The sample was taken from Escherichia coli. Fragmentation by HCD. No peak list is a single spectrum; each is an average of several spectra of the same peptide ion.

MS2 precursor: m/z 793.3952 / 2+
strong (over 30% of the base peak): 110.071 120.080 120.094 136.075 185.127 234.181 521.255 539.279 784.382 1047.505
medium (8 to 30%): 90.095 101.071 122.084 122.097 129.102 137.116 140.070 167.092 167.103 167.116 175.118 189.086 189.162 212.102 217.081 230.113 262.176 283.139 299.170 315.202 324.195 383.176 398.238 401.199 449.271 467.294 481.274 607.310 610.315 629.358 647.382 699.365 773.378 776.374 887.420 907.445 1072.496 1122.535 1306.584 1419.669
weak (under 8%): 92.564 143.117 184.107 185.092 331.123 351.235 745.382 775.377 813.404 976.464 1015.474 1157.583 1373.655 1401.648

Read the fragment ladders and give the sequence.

Neutral precursor mass: 1584.776 Da, from m/z 793.3952 at charge 2+.

y ions, from the C-terminus, starting at water plus a proton (19.018):
y1 185.127: +166.109 = R(+10.01)
y3 401.199: +216.072 = a mass that would fit D + T, or E + S
y? 699.365: +298.166 = an open gap
y? 813.404: +114.039 = N
y? 976.464: +163.060 = Y
y? 1047.505: +71.041 = A
y? 1306.584: +259.079 = an open gap
y? 1419.669: +113.085 = L/I
From: last y ion; to: whole peptide (MH+); difference: 166.11 = R(+10.01)

The b-ion series, read from the N-terminus, with a start of 1.007 (one proton):
b? 539.279: +538.272 = an open gap
b? 610.315: +71.036 = A
b? 773.378: +163.063 = Y
b? 887.420: +114.042 = N
b? 1015.474: +128.054 = Q
b? 1072.496: +57.022 = G
b? 1401.648: +329.152 = an open gap
Last b -> MH+ - H2O (whole peptide): 166.12 = R(+10.01)

Across the two ladders, b 1072.496 to the complement of y 401.199: 113.10 = L/I

Partial sequence: R(+10)L{259.079}AYNQGL{216.072}R(+10). Leu and Ile weigh the same, so both are written L.

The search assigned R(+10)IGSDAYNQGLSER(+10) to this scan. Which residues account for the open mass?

259.079: GSD, 259.080 by calculation
216.072: SE, 216.075 by calculation
Total: 1584.776 Da calculated, 1584.776 Da from the precursor.

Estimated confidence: 99%
Explained peaks: 185.127 -> y1 +R(+10) | 401.199 -> y3 +SE | 699.365 -> y6 +QGL | 813.404 -> y7 +N | 976.464 -> y8 +Y | 1047.505 -> y9 +A | 1306.584 -> y12 +GSD | 1419.669 -> y13 +I | 539.279 -> b5 | 610.315 -> b6 +A | 773.378 -> b7 +Y | 887.420 -> b8 +N | 1015.474 -> b9 +Q | 1072.496 -> b10 +G | 1401.648 -> b13 +LSE | 167.116 -> y1-H2O | 745.382 -> a7 | 1373.655 -> a13 | 784.382 -> parent-H2O^2 | 189.086 -> internal SE-CO | 217.081 -> internal SE | 299.170 -> internal QGL | 331.123 -> internal GSDA | 101.071 -> immonium Q | 136.075 -> immonium Y